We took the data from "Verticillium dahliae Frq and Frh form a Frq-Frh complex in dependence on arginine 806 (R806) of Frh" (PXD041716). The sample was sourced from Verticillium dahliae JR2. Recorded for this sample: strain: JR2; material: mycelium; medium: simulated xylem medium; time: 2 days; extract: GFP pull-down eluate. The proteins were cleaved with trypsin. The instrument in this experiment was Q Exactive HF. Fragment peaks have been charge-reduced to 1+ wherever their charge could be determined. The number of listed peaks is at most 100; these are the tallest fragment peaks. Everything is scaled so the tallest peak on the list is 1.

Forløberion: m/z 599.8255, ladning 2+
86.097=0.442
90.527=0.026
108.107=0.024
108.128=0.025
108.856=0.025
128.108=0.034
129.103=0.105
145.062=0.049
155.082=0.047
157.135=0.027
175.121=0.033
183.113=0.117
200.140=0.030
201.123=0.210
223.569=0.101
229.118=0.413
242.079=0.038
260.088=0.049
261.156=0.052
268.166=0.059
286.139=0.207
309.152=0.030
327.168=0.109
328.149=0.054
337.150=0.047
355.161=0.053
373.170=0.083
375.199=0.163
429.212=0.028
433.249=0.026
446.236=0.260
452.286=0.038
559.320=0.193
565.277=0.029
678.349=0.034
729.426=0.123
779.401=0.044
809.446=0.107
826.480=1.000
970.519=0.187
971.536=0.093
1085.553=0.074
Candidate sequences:
1. LDGSPGLLANNK (99%)
Elemental formula: C51H87N15O18 | Theoretical neutral mass: 1197.6354 Da | Mass error: +0.9 ppm | Share of listed intensity explained: 78% | Bonds covered: 9 of 11 | Observed mass: 1197.636 Da
Annotation: 826.480: y8, 86.097: immonium L/I, 229.118: b2, 446.236: y4, 201.123: a2, 286.139: b3, 559.320: y5, 375.199: y3, 729.426: y7, 809.446: y8-NH3, 129.103: y1-H2O, 373.170: b4, 1085.553: y11, 268.166: internal PGL, 355.161: b4-H2O, 261.156: y2, 260.088: internal DGS, 145.062: internal GS, 155.082: internal PG, 242.079: internal DGS-H2O, 452.286: internal PGLLA, 429.212: y4-NH3